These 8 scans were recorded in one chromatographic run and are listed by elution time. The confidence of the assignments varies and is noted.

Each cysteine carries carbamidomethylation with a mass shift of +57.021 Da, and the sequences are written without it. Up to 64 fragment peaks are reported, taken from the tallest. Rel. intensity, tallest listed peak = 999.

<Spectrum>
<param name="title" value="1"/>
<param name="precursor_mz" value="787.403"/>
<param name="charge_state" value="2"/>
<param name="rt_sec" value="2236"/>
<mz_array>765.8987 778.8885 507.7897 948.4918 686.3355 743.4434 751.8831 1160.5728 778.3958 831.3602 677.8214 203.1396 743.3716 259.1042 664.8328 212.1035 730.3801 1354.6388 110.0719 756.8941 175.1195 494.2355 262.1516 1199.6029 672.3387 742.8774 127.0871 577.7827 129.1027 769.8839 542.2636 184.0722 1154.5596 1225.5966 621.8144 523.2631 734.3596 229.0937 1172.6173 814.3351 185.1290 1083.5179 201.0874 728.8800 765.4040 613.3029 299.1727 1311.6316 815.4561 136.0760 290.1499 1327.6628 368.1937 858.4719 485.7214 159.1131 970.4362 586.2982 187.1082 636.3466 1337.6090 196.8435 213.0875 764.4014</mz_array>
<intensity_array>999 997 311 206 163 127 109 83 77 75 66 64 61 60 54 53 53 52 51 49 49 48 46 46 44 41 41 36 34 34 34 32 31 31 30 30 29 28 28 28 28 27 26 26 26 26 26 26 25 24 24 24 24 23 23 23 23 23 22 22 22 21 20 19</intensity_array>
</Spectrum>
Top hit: LANNPDPSQLFNSR with an M+1 precursor
Match probability: 85%
Lower-ranked matches: another sequence or form (prob. 15%)
Peaks accounted for:
| m/z | ion |
|---|---|
| 175.12 | y1 |
| 185.13 | b2 |
| 262.15 | y2 |
| 299.17 | b3 |
| 523.26 | y4 |
| 636.35 | y5 |
| 764.40 | y6 |
| 765.40 | y6 M+1 |
| 948.49 | y8 |
| 1160.57 | y10 |
| 1311.63 | b12 |

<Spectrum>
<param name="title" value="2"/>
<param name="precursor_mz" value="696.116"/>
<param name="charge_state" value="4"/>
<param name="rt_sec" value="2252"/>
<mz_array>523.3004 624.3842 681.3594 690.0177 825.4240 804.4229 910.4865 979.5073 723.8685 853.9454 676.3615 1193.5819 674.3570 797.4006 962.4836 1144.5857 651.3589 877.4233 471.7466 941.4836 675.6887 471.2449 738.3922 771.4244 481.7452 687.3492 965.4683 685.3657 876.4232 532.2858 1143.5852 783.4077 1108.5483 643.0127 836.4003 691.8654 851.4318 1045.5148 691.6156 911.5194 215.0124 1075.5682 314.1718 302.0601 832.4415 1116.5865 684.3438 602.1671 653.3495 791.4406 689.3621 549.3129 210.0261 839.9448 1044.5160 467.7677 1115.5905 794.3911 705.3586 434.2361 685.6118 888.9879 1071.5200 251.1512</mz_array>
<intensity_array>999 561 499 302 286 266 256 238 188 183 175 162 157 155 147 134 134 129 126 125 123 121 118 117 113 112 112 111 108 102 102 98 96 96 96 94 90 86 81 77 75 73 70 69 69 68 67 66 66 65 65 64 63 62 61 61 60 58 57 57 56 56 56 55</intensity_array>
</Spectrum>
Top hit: RMDK[+43.0058]ALSRPAYNFILHSSPLHER
Match probability: 30%
Lower-ranked matches: another sequence or form (prob. 70%)
Peaks accounted for:
| m/z | ion |
|---|---|
| 481.75 | y8^2+ |
| 651.36 | y5 |
| 691.62 | p-18^4+ |
| 691.87 | p-17^4+ |
| 723.87 | b12^2+ |
| 738.39 | y6 |
| 797.40 | b13^2+ |
| 825.42 | y7 |
| 853.95 | b14^2+ |
| 910.49 | b15^2+ |
| 962.48 | y8 |
| 1075.57 | y9 |

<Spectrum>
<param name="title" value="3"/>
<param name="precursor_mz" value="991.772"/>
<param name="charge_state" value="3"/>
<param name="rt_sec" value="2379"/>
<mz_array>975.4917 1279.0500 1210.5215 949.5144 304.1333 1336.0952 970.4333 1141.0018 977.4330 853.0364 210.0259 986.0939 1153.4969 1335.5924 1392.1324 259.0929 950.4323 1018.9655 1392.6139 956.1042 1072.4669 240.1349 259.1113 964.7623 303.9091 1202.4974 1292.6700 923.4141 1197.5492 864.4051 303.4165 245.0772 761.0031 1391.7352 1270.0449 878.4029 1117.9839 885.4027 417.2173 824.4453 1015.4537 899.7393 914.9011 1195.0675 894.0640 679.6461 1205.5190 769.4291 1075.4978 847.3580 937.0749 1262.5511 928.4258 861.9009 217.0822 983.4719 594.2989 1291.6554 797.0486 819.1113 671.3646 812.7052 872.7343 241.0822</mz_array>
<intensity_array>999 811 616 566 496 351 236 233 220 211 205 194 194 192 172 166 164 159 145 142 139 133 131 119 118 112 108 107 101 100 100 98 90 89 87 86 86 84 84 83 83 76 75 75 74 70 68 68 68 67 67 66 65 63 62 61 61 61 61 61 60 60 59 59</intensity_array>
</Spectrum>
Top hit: [+43.0058]-M[+15.9949]LLHNAMEEQRRQEALEQADEDEE
Match probability: 40%
Lower-ranked matches: another sequence or form (prob. 60%)
Peaks accounted for:
| m/z | ion |
|---|---|
| 240.13 | b2-64 |
| 259.09 | y2-18 |
| 304.13 | b2 |
| 417.22 | b3 |
| 853.04 | y21^3+ |
| 914.90 | y15-17^2+ |
| 923.41 | y15^2+ |
| 928.43 | y23^3+ |
| 970.43 | p-64^3+ |
| 986.09 | p-17^3+ |
| 1117.98 | y18^2+ |
| 1153.50 | y19^2+ |
| 1210.52 | y20^2+ |
| 1270.04 | y21-18^2+ |
| 1279.05 | y21^2+ |
| 1335.59 | y22^2+ |
| 1336.10 | y22^2+ M+1 |
| 1392.13 | y23^2+ |

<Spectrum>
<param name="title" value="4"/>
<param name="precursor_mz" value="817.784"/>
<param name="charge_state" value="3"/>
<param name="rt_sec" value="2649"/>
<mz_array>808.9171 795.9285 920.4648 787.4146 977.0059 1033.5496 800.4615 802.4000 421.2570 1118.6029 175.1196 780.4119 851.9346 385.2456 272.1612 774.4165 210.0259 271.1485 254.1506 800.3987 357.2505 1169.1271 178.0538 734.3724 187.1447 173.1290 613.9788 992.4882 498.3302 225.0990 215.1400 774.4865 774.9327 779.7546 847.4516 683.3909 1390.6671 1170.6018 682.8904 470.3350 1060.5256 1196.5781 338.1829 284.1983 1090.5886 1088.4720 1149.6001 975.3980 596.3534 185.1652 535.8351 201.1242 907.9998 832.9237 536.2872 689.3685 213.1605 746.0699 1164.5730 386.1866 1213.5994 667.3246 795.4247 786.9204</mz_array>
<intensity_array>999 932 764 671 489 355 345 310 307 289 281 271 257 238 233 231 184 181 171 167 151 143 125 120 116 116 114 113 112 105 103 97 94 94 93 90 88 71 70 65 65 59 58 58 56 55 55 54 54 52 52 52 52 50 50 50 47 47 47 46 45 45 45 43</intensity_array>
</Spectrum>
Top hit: ITGLLIHVGRPETAPDLTYPMR with an M+1 precursor
Match probability: 99%
Peaks accounted for:
| m/z | ion |
|---|---|
| 175.12 | y1 |
| 187.14 | a2 |
| 215.14 | b2 |
| 254.15 | b3-18 |
| 272.16 | b3 |
| 284.20 | GLL internal |
| 357.25 | a4 |
| 385.25 | b4 |
| 386.19 | y3-17 |
| 470.34 | a5 |
| 498.33 | b5 |
| 667.32 | y5 |
| 746.07 | y20^3+ |
| 779.75 | y21^3+ |
| 780.41 | y6 |
| 802.40 | y14^2+ |
| 851.93 | y15^2+ |
| 920.46 | y16^2+ |
| 977.01 | y17^2+ |
| 992.49 | y8 |
| 1033.55 | y18^2+ |
| 1118.60 | y20^2+ |
| 1164.57 | y10 |
| 1169.13 | y21^2+ |
| 1390.67 | y12 |

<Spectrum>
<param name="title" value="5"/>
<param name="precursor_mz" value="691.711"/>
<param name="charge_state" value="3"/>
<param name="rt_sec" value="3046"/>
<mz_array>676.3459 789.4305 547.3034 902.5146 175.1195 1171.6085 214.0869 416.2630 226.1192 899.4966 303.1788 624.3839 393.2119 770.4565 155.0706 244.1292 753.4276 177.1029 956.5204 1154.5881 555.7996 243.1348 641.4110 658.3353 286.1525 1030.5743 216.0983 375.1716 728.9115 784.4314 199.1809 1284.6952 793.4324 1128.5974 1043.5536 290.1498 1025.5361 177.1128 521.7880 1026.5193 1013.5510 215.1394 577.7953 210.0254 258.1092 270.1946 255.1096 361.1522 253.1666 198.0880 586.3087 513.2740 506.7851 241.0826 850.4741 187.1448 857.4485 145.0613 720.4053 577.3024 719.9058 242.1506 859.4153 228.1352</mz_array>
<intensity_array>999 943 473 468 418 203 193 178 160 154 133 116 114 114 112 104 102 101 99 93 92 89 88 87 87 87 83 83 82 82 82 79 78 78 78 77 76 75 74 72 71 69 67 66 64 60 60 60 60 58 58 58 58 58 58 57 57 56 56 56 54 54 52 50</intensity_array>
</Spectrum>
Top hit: IRLSK[+43.0058]EEGSQLIEMLQR
Match probability: 90%
Peaks accounted for:
| m/z | ion |
|---|---|
| 145.06 | GS internal |
| 175.12 | y1 |
| 198.09 | SQ-18 internal |
| 215.14 | IE-28 internal |
| 216.10 | SQ internal |
| 242.15 | QL internal |
| 243.13 | IE internal |
| 253.17 | b2-17 |
| 270.19 | b2 |
| 286.15 | y2-17 |
| 303.18 | y2 |
| 416.26 | y3 |
| 506.79 | y8-18^2+ |
| 513.27 | b9-18^2+ |
| 547.30 | y4 |
| 577.30 | b10-18^2+ |
| 577.80 | b10-17^2+ |
| 586.31 | b10^2+ |
| 624.38 | b5-17 |
| 641.41 | b5 |
| 658.34 | y5-18 |
| 676.35 | y5 |
| 753.43 | b6-17 |
| 770.46 | b6 |
| 789.43 | y6 |
| 899.50 | b7 |
| 902.51 | y7 |
| 956.52 | b8 |
| 1013.55 | y8-17 |
| 1025.54 | b9-18 |
| 1026.52 | b9-17 |
| 1030.57 | y8 |
| 1043.55 | b9 |
| 1154.59 | b10-17 |
| 1171.61 | b10 |
| 1284.70 | b11 |

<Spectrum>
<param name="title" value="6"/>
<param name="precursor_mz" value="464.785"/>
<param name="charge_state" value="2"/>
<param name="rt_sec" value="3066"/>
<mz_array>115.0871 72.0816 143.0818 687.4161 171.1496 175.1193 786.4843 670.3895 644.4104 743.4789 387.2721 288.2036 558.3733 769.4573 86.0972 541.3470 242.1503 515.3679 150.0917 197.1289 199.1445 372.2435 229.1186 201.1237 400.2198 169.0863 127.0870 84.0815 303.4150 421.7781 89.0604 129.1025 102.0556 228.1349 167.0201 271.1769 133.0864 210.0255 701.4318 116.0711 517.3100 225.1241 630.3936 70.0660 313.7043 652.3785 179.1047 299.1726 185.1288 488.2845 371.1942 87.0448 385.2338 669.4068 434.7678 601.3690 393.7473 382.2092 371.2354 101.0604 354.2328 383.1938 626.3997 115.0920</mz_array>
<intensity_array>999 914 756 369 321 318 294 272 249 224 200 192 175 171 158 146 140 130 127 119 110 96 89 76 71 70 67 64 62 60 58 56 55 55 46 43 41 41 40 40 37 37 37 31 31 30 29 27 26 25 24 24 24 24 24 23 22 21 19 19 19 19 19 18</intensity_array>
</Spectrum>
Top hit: [+43.0058]-AIALSLAAR
Match probability: 35%
Lower-ranked matches: QIEAKALR (prob. 5%); another sequence or form (prob. 60%)
Peaks accounted for (best match):
| m/z | ion |
|---|---|
| 86.10 | imm(L/I) |
| 175.12 | y1 |
| 228.13 | b2 |
| 271.18 | a3 |
| 299.17 | b3 |
| 517.31 | y5 |
| 630.39 | y6 |
| 701.43 | y7 |

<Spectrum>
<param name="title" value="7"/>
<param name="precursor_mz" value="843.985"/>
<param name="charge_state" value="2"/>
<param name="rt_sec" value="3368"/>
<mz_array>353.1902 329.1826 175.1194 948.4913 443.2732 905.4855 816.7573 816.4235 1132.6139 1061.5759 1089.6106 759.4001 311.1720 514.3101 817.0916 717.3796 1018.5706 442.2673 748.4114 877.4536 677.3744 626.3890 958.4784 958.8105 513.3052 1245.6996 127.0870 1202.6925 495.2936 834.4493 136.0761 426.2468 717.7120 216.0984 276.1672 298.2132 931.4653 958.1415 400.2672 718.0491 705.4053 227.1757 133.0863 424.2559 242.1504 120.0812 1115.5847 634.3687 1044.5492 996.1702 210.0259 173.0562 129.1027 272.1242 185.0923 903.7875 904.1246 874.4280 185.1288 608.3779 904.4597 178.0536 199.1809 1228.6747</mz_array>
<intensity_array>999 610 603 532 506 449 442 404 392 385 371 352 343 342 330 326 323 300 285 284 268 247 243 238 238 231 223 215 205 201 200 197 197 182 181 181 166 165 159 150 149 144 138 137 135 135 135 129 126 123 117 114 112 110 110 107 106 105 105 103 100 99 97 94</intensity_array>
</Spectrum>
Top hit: LSQILAIAEAYAPK[+43.0058]R
Match probability: 90%
Peaks accounted for:
| m/z | ion |
|---|---|
| 136.08 | imm(Y) |
| 175.12 | y1 |
| 185.13 | LA internal |
| 199.18 | IL-28 internal |
| 216.10 | SQ internal |
| 227.18 | IL internal |
| 242.15 | QI internal |
| 272.12 | AEA internal |
| 298.21 | ILA internal |
| 311.17 | b3-18 |
| 329.18 | b3 |
| 424.26 | b4-18 |
| 426.25 | y3-17 |
| 442.27 | b4 |
| 443.27 | y3 |
| 514.31 | y4 |
| 608.38 | b6-18 |
| 626.39 | b6 |
| 677.37 | y5 |
| 748.41 | y6 |
| 877.45 | y7 |
| 931.47 | y8-17 |
| 948.49 | y8 |
| 1044.55 | y9-17 |
| 1061.58 | y9 |
| 1115.58 | y10-17 |
| 1132.61 | y10 |
| 1228.67 | y11-17 |
| 1245.70 | y11 |

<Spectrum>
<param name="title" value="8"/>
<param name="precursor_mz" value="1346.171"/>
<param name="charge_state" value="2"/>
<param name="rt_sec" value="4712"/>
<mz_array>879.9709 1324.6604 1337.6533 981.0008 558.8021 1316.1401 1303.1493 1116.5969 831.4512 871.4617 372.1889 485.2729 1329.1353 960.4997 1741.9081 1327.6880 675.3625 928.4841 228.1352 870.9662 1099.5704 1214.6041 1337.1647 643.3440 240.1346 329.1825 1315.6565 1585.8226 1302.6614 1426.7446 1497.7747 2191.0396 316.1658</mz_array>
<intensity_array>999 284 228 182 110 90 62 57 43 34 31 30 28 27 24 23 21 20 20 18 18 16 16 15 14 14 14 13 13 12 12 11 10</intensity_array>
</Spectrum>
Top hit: [+43.0058]-TINIMDSDPFAVLDREGVGALMQR
Match probability: 40%
Lower-ranked matches: another sequence or form (prob. 60%)
Peaks accounted for:
| m/z | ion |
|---|---|
| 228.14 | IN internal |
| 240.13 | b2-18 |
| 316.17 | PFA internal |
| 372.19 | b3 |
| 485.27 | b4 |
| 643.34 | PFAVLD internal |
| 675.36 | y6 |
| 831.45 | y8 |
| 870.97 | y16-18^2+ |
| 871.46 | y16-17^2+ |
| 879.97 | y16^2+ |
| 928.48 | y17-18^2+ |
| 960.50 | y9 |
| 981.00 | y18^2+ |
| 1099.57 | y10-17 |
| 1116.60 | y10 |
| 1214.60 | y11-17 |
| 1327.69 | y12-17 |
| 1337.16 | p-18^2+ |
| 1337.65 | p-17^2+ |
| 1426.74 | y13-17 |
| 1497.77 | y14-17 |
| 1741.91 | y16-17 |

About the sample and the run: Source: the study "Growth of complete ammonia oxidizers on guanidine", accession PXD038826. Source species: Candidatus Nitrospira inopinata. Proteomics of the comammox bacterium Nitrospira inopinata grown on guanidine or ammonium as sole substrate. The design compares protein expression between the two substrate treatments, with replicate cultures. Digest: trypsin. Measured on Q Exactive HF (HCD).